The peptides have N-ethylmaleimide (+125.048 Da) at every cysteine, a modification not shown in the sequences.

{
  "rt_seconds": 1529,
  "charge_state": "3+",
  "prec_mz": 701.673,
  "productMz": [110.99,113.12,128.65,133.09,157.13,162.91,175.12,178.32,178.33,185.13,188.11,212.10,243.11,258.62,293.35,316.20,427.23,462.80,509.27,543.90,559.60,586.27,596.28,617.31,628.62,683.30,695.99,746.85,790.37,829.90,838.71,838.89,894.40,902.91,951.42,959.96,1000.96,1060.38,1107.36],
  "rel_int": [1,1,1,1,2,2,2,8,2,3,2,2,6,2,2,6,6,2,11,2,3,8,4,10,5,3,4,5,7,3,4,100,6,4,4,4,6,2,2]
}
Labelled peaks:
838.89: y17²⁺
509.27: y10²⁺
617.31: y12²⁺
790.37: y16²⁺
243.11: int NQ
427.23: b4
894.40: y18-NH3²⁺
746.85: y15²⁺
902.91: y18²⁺
959.96: y19²⁺
695.99: p-NH3³⁺
951.42: y19-NH3²⁺
185.13: b2
829.90: y17-H2O²⁺
175.12: y1
157.13: a2
Leading candidate: LANQPSGSDTN[+0.9840]GRPSSSALSR
Chance of being right: 85%
Next best: another sequence or form (confidence 15%)
Monoisotopic mass: 2101.9988 Da
Explained intensity: 71%
Observed mass: 2101.997 Da
Order not fixed by the main ion series: L1-A2, G7-D9, T10-N11, G12-S20

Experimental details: The study covers Yarrowia lipolytica and Rhodotorula toruloides. The protease used was trypsin. Fragmentation was done with HCD.